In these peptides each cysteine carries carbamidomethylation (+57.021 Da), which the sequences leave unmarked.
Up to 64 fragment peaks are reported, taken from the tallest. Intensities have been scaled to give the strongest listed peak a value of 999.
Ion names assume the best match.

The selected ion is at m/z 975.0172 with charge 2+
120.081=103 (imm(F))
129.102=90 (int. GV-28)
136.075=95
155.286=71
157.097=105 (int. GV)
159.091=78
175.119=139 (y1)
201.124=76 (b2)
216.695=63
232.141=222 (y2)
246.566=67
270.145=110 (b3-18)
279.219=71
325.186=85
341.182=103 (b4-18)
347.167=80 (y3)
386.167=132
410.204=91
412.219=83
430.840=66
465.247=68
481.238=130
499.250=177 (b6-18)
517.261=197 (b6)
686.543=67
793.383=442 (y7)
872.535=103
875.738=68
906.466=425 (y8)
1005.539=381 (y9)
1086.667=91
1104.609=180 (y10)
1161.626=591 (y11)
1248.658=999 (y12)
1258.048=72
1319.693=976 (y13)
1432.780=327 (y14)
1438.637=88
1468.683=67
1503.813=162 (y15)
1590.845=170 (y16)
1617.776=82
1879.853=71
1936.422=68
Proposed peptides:
- LSSASALASGVVLGLFEDGR | 0.99
Calculated mass: 1948.0266 Da
Share of listed intensity explained: 76%
Bonds covered: 14 of 19
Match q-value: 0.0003
Observed mass: 1948.020 Da

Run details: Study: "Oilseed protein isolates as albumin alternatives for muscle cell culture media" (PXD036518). Alkaline extraction (pH 12.5), acid precipitation (pH 4.5), resolubilization at pH 7.2, 3 kDa ultrafiltration; DTT/IAA, S-trap trypsin digestion; nanoLC C18 100-min gradient, Orbitrap Exploris 480 DDA. enzyme=trypsin. Spectra from Orbitrap Exploris 480, fragmentation method HCD.